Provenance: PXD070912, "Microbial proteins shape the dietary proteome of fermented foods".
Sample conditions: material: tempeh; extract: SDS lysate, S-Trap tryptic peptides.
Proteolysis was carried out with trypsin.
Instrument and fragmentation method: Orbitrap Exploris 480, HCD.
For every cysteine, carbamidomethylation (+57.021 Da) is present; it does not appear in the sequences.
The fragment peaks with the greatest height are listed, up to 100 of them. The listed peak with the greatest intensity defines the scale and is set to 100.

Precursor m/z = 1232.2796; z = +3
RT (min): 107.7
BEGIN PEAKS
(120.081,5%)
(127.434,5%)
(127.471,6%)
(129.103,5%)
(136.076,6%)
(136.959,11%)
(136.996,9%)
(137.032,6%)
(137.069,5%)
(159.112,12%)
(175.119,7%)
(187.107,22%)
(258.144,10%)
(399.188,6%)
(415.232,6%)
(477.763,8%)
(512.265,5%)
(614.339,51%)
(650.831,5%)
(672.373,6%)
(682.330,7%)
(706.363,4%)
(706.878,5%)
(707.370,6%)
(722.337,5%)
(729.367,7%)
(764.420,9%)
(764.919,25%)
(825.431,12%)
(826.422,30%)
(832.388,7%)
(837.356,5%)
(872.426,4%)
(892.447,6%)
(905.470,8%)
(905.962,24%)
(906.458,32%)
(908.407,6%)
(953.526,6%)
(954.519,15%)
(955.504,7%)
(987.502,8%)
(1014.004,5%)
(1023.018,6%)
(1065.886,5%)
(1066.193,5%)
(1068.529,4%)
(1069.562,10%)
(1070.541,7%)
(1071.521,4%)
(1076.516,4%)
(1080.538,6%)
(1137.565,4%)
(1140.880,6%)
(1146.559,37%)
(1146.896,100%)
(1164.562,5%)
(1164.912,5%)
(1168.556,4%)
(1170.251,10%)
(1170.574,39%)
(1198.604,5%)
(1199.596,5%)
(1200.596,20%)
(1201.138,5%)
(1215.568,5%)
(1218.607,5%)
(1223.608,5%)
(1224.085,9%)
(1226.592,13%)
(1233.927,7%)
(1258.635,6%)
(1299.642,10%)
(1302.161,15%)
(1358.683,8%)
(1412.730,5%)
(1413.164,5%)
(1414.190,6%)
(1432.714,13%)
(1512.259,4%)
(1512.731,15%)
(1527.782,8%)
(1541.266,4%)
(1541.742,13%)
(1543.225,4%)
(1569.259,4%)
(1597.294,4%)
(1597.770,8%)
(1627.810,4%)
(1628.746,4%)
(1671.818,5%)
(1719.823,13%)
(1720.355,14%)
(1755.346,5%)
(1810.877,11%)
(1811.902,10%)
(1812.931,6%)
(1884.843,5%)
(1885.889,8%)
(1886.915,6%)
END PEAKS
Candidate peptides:
1. SVAPFGLCFNSNKIN(deam)AYPSVDLVMDKPN(deam)GPVWR, 70%
2. SVAPFGLCFNSNKINAYPSVDLVMDKPN(deam)GPVWR selected as M+1, 10%
3. SVAPFGLCFNSN(deam)KINAYPSVDLVMDKPN(deam)GPVWR, 5%
Assigned peaks (top candidate): {"y1": 175.12, "y5": 614.34, "y6": 729.37, "y7": 826.42, "y8": 954.52, "y8^2": 477.76, "y9": 1069.56, "y10": 1200.60, "y11": 1299.64, "y12": 1412.73, "y12^2": 706.88, "y13": 1527.78, "y16^2": 905.96, "y17^2": 987.50, "y18^2": 1023.02, "y19^2": 1080.54, "y21^2": 1201.14, "y24^2": 1358.68, "y28^2": 1597.29, "y30^3": 1146.56, "y31^3": 1170.25, "b2": 187.11, "b3": 258.14, "b7": 672.37, "b8": 832.39, "b22^2": 1198.60, "b28^2": 1541.27, "y18-H2O^2": 1014.00, "y19-H2O^2": 1071.52, "a2": 159.11, "prec-NH3^3": 1226.59, "int PSVD": 399.19, "int PFGLCF": 722.34, "imm F": 120.08, "imm Y": 136.08, "y16^2+i": 906.46, "y30^3+i": 1146.90}